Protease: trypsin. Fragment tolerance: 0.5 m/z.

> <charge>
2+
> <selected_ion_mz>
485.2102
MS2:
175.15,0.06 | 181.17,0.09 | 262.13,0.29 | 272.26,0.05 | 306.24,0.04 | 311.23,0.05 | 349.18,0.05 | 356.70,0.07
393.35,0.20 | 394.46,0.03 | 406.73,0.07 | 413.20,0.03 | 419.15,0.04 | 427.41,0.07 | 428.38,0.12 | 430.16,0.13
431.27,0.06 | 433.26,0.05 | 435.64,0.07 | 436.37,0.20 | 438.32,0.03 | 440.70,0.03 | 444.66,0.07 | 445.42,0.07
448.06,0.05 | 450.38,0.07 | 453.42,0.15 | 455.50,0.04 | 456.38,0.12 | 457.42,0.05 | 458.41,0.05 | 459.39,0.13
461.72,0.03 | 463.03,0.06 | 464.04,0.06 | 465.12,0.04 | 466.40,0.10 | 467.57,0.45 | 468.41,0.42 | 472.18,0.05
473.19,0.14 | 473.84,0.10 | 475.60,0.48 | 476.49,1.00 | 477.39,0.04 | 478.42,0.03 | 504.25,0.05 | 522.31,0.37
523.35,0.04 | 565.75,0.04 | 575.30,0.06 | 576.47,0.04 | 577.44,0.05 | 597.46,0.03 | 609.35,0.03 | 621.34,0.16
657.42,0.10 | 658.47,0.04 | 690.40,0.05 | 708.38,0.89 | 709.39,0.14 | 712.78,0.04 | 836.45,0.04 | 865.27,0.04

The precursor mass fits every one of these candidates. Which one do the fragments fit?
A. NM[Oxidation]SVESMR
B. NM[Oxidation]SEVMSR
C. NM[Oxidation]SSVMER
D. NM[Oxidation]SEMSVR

Selected: A, NM[Oxidation]SVESMR.

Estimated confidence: high, 99%
Peak annotations: 175.15 y1, 262.13 b2, 306.24 y2, 311.23 y5²⁺, 349.18 b3, 393.35 y3, 394.46 y3+i, 428.38 y7²⁺, 430.16 b4-H2O, 476.49 parent-H2O²⁺, 504.25 y4-H2O, 522.31 y4, 523.35 y4+i, 621.34 y5, 690.40 y6-H2O, 708.38 y6, 709.39 y6+i